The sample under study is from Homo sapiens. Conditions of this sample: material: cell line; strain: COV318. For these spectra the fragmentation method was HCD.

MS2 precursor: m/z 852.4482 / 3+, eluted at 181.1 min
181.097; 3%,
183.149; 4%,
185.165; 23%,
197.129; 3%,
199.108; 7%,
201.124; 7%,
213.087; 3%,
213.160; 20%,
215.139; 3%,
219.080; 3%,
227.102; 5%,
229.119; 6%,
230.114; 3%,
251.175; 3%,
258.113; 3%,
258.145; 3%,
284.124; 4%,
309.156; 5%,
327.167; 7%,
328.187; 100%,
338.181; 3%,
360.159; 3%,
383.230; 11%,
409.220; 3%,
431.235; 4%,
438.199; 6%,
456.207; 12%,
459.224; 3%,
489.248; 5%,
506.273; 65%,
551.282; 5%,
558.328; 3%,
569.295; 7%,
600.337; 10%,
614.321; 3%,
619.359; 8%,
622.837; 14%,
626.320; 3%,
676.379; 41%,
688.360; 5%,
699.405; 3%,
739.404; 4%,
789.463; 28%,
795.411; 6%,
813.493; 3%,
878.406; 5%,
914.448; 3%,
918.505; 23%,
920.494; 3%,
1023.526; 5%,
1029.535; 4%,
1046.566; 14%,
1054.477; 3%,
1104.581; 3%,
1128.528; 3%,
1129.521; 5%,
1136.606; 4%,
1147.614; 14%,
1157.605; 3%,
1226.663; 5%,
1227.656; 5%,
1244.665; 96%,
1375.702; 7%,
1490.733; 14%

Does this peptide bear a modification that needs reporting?
No modification to report.

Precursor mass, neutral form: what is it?
2554.323 Da [(m/z − 1.00728) × 3].

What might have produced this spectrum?
ELGLHFRVLDMPTQELGLPAYR
Posterior probability: 90%

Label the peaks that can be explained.
y2 +YR = 338.181; y3 +A = 409.220; y4 +P = 506.273; y5 +L = 619.359; y6 +G = 676.379; y7 +L = 789.463; y8 +E = 918.505; y9 +Q = 1046.566; y10 +T = 1147.614; y11 +P = 1244.665; y11^2+ = 622.837; y12 +M = 1375.702; y12^2+ = 688.360; y13 +D = 1490.733; y4-NH3 = 489.248; y9-NH3 = 1029.535; y11-H2O = 1226.663; y11-NH3^2+ = 614.321; a2 = 215.139; int. PT-H2O = 181.097; int. VL-CO = 185.165; int. PT = 199.108; int. LD-CO = 201.124; int. VL = 213.160; int. LD = 229.119; int. TQ = 230.114; int. PTQ-H2O = 309.156; int. PTQ = 327.167; int. VLD = 328.187; int. LDM = 360.159; int. PTQE = 456.207; int. PTQEL = 569.295; y11-H2O iso1 = 1227.656